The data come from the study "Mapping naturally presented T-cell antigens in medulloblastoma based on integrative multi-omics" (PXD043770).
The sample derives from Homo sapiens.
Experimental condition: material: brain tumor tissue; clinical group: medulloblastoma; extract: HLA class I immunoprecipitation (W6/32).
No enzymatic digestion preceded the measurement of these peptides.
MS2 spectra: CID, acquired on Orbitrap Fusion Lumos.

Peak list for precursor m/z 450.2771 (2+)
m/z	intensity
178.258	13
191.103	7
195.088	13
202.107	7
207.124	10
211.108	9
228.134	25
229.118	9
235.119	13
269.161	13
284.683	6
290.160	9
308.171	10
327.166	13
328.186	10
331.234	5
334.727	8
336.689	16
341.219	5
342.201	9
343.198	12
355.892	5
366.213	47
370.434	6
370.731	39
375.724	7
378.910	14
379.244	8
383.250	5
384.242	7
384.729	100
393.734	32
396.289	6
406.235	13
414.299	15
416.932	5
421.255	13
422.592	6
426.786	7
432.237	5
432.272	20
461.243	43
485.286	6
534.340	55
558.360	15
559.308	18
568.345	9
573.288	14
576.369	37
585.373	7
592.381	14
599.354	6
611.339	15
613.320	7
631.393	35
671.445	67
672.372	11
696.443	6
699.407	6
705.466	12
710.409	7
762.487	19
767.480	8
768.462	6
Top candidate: HGLLLPHI
Est. probability: 99%
Molecular formula: C43H70N12O9
Error: +0.9 ppm
Cleavages seen: 7 of 7
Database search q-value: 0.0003
Organism: Homo sapiens
Order not shown by the fragments: none
Identified fragments:
195.088: b2
269.161: y2
290.160: b3-H2O
308.171: b3
366.213: y3
375.724: b7-H2O++
384.729: b7++
421.255: b4
534.340: b5
592.381: y5
631.393: b6
705.466: y6
762.487: y7